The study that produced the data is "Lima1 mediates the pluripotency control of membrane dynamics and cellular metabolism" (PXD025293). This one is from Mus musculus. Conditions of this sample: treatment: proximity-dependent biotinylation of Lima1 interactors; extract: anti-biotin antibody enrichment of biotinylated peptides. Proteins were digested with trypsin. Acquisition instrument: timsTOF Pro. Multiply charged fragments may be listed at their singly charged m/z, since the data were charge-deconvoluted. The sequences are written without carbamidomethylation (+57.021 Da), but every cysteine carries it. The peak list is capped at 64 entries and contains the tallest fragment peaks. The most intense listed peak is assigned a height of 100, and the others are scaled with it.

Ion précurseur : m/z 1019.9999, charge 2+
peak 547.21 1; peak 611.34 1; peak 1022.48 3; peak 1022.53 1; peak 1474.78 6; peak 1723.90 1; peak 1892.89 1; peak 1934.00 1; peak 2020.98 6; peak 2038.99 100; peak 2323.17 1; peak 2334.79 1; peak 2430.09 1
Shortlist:
1. SNDTFPTAMHIAAAVEVHK | 0.60
Observed mass: 2037.985 Da
Peaks accounted for:
peak 547.21 1 [b5-H2O]; peak 611.34 1 [y5]; peak 1022.48 3 [?]; peak 1022.53 1 [?]; peak 1474.78 6 [y14]; peak 1723.90 1 [?]; peak 1892.89 1 [b18]; peak 1934.00 1 [?]; peak 2020.98 6 [?]; peak 2038.99 100 [parent]; peak 2323.17 1 [?]; peak 2334.79 1 [?]; peak 2430.09 1 [?]